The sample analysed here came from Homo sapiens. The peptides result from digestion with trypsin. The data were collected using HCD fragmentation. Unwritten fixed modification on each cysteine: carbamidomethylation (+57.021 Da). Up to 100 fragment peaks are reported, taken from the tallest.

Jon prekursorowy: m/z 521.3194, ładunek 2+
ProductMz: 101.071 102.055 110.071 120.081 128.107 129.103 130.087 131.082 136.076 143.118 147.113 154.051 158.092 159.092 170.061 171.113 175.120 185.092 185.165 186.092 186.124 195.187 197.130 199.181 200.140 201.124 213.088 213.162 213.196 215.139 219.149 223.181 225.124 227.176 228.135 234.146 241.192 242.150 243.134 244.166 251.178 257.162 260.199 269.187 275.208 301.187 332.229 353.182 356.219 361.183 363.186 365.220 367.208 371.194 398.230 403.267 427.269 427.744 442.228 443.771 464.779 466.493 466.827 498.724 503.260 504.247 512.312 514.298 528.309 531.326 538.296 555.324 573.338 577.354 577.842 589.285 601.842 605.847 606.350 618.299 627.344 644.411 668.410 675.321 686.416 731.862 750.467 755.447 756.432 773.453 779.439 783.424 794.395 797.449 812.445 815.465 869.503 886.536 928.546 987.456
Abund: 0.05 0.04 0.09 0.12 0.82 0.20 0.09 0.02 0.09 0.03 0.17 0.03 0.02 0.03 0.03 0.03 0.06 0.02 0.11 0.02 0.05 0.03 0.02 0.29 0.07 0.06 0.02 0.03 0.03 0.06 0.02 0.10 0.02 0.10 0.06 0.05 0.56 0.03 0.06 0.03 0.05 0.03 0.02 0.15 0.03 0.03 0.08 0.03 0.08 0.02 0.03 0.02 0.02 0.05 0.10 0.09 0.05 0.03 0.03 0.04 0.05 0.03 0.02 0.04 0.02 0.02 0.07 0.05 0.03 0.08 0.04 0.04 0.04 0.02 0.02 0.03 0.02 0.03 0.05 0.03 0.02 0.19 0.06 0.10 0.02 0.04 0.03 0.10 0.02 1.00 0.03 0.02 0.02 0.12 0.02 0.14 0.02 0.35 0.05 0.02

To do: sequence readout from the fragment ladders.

For precursor m/z 521.3194 and charge 2+: neutral mass 1040.624 Da.

Reading from the C-terminal end, the y series starts at water plus a proton (19.018):
y1 147.113: +128.095 = K
y2 275.208: +128.095 = K
y3 332.229: +57.021 = G
y4 403.267: +71.038 = A
y5 531.326: +128.059 = Q
y6 644.411: +113.085 = L/I
y7 773.453: +129.042 = E
y8 886.536: +113.083 = L/I
Remaining mass between the last y ion and MH+: 155.10 = L/I with the terminal +42.01

b ions: N-terminus first, starting mass one proton (1.007):
b ion 269.187: +268.180 = an unread stretch
b ion 398.230: +129.043 = E

[Acetyl]-LIELQAGKK is the matched peptide, and its calculated mass is 1040.623 Da. Telling L from I takes more than these masses.

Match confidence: confident, 99%
Assignments: 773.453 is y7 | 128.107 is a1 | 241.192 is a2 | 886.536 is y8 | 129.103 is y1-18 | 644.411 is y6 | 147.113 is y1 | 269.187 is b2 | 755.447 is y7-18 | 398.230 is b3 | 130.087 is y1-17 | 403.267 is y4 | 531.326 is y5 | 332.229 is y3 | 356.219 is internal IEL | 512.312 is prec-18^2 | 215.139 is internal IE-28 | 243.134 is internal IE | 371.194 is internal ELQ | 251.178 is b2-18 | 186.124 is internal GK | 514.298 is y5-17 | 101.071 is imm. Q | 102.055 is imm. E | 443.771 is y8^2 | 353.182 is internal ELQ-18 | 242.150 is internal LQ | 442.228 is internal ELQA | 257.162 is internal AGK | 275.208 is y2 | 869.503 is y8-17 | 225.124 is internal IE-18 | 756.432 is y7-17